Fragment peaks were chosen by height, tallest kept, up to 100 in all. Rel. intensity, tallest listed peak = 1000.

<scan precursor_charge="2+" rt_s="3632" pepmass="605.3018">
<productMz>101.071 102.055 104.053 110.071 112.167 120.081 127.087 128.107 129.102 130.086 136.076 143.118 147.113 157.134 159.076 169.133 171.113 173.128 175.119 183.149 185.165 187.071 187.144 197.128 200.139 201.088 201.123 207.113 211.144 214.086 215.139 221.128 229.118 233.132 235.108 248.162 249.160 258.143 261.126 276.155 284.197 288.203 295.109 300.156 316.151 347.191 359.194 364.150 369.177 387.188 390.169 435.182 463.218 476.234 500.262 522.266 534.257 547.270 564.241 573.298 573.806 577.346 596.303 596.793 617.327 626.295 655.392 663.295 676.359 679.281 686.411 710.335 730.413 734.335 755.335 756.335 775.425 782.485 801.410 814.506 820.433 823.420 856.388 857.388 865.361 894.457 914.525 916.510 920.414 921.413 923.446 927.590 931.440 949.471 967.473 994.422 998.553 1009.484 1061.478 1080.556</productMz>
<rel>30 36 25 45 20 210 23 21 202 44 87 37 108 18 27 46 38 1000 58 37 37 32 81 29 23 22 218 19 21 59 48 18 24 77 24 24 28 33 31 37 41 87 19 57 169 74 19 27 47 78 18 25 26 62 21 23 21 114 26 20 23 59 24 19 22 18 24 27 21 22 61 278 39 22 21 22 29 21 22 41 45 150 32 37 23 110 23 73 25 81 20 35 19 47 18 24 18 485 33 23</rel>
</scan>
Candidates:
1. SIDALYAEAEK [99%]
Elemental formula: C53H84N12O20
Monoisotopic mass: 1208.5925 Da
Precursor error: -2.8 ppm
Share of listed intensity explained: 60%
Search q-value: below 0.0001
Precursor neutral mass: 1208.589 Da
Ion assignments:
102.055 imm. E
129.102 y1-H2O
130.086 y1-NH3
136.076 imm. Y
147.113 y1
159.076 int DA-CO
173.128 a2
187.071 int DA
201.088 int AE
201.123 b2
207.113 int YA-CO
229.118 int ID
235.108 int YA
258.143 y2-H2O
276.155 y2
300.156 int IDA
316.151 b3
347.191 y3
359.194 a4
364.150 int YAE
369.177 b4-H2O
387.188 b4
463.218 int DALY
476.234 y4
547.270 y5
596.303 prec-H2O²⁺
596.793 prec-NH3²⁺
710.335 y6
823.420 y7
894.457 y8
1009.484 y9

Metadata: The protease here was trypsin. MS instrument: Orbitrap Exploris 480 | fragmentation: HCD.